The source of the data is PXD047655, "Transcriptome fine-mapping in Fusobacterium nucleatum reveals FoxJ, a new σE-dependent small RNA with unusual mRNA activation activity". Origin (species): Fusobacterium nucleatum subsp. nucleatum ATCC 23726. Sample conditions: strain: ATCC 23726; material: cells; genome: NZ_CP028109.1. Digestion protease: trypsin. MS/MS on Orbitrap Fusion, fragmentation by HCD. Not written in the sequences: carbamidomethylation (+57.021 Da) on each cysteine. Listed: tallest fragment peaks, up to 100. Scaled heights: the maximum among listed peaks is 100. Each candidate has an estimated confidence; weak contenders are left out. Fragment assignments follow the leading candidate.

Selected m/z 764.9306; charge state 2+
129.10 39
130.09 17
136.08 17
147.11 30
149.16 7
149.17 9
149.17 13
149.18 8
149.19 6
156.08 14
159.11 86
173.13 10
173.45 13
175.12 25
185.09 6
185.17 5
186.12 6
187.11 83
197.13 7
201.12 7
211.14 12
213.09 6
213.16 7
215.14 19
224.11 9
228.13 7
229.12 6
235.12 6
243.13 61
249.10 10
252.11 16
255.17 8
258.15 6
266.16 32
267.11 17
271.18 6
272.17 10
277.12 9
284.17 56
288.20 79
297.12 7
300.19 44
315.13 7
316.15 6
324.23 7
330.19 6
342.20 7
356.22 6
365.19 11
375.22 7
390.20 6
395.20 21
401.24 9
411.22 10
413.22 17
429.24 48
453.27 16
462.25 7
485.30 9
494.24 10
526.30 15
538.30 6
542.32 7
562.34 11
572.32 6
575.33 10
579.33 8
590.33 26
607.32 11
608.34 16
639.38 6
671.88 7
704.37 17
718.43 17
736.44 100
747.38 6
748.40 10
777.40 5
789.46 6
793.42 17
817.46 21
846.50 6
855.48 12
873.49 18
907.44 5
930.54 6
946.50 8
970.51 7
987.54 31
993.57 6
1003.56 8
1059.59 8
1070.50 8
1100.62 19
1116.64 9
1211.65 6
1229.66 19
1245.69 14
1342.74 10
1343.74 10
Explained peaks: 736.44 is y6 | 159.11 is a2 | 187.11 is b2 | 243.13 is int IE | 284.17 is y2 | 429.24 is b4 | 300.19 is b3 | 129.10 is y1-H2O | 266.16 is y2-H2O | 987.54 is y8 | 147.11 is y1 | 590.33 is int PLIEH | 395.20 is y3-H2O | 215.14 is int IE-CO | 1100.62 is y9 | 1229.66 is y10 | 873.49 is y7 | 718.43 is y6-H2O | 130.09 is y1-NH3 | 793.42 is b7 | 413.22 is y3 | 267.11 is int EH | 252.11 is int NH | 453.27 is int PLIE | 526.30 is y4 | 1245.69 is b11 | 211.14 is int PL | 855.48 is y7-H2O | 365.19 is int INH | 1343.74 is y11 13C | 494.24 is int EINH | 1342.74 is y11 | 249.10 is int EH-H2O | 411.22 is b4-H2O | 224.11 is int NH-CO | 401.24 is a4 | 1116.64 is b10 | 1003.56 is b9 | 542.32 is b5 | 342.20 is int VIE | 462.25 is int INHP | 324.23 is int PLI | 213.16 is int VI | 228.13 is int IN | 671.88 is y11(2+) | 970.51 is y8-NH3 | 356.22 is int IEI | 1211.65 is y10-H2O | 235.12 is int HP | 639.38 is y5 | 185.17 is int VI-CO
Putative peptide: SVIEINHPLIEHK 99%
Mods: none
Formula: C69H113N19O20
Calculated monoisotopic mass: 1527.8409 Da
Mass error: +3.7 ppm
Share of listed intensity explained: 68%
Bond coverage: 11 of 12
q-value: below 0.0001
Protein: Uracil phosphoribosyltransferase (upp, Q8RG35)
Position in protein: 2-14